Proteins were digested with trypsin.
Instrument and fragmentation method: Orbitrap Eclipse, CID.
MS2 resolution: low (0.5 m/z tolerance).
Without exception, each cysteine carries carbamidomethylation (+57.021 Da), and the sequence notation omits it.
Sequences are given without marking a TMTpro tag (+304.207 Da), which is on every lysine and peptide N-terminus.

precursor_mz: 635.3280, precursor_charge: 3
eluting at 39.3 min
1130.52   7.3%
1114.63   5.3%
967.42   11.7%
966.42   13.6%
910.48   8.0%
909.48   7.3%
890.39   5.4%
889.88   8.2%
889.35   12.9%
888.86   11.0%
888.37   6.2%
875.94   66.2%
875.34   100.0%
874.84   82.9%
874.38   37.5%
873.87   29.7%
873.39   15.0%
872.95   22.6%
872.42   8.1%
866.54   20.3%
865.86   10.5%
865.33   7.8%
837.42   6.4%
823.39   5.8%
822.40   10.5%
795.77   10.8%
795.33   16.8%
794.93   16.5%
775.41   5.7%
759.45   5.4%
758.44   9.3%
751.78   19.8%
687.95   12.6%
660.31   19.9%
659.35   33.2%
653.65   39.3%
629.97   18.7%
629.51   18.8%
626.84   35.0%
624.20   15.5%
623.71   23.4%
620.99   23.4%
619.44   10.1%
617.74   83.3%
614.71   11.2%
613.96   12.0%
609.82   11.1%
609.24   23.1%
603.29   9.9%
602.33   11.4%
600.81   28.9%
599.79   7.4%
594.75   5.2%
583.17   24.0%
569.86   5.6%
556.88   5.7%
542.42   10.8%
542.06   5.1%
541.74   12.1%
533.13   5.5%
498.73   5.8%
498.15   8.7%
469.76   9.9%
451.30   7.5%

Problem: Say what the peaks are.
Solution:
m/z 602.33: y6
m/z 659.35: y7
m/z 822.40: y8
m/z 909.48: y9
m/z 966.42: y10
m/z 775.41: b5
m/z 469.76: b6 2+
m/z 541.74: b8 2+
m/z 623.71: b9 2+
m/z 751.78: b12 2+
m/z 865.33: b15 2+
m/z 758.44: b5-NH3
m/z 629.51: p-H2O 3+
m/z 759.45: b5-NH3 isotope
m/z 823.39: y8 isotope

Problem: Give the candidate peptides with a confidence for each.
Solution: RGGTVYGSYGAQNGGR, 99%

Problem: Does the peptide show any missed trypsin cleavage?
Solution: 1: after R1.

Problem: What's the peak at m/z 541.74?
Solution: m/z 541.74 is identified as b8 2+, representing the first 8 residues (RGGTVYGS), charge 2+.

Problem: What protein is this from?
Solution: Putative large secreted protein (KY5_1825, A0A291Q5T2), residues 226 to 241.